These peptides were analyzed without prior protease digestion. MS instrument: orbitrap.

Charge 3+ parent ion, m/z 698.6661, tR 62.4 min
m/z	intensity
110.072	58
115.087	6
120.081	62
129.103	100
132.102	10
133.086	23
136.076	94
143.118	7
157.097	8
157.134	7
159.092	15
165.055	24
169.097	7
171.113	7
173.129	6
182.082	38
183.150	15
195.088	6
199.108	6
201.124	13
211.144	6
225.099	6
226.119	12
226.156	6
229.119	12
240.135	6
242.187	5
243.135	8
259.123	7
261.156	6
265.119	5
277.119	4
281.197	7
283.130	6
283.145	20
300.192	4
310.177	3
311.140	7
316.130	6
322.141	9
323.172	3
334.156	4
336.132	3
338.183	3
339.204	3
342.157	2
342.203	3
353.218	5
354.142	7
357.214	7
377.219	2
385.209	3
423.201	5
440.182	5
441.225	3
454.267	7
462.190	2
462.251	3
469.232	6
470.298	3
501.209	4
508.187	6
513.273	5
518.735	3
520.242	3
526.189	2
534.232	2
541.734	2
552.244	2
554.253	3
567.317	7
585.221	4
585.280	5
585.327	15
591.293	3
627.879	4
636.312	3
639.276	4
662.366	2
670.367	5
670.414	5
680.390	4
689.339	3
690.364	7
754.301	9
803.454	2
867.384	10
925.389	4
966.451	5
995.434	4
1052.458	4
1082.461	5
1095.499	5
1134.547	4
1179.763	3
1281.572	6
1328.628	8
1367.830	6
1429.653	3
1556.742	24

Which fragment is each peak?
immonium H 110.072, immonium F 120.081, immonium Y 136.076, immonium W 159.092, y1 182.082, y2-H2O 265.119, y2 283.130, int VIS 300.192, y3-H2O 322.141, int EVI 342.203, int HGID 423.201, b3 462.251, y5-H2O 520.242, b4 591.293, b10 2+ 636.312, a5 662.366, b5 690.364, b6 803.454, b9 1134.547, b11 1328.628, b13 1556.742

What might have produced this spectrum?
- KFWEVISDEHGIDPTGTY (0.99)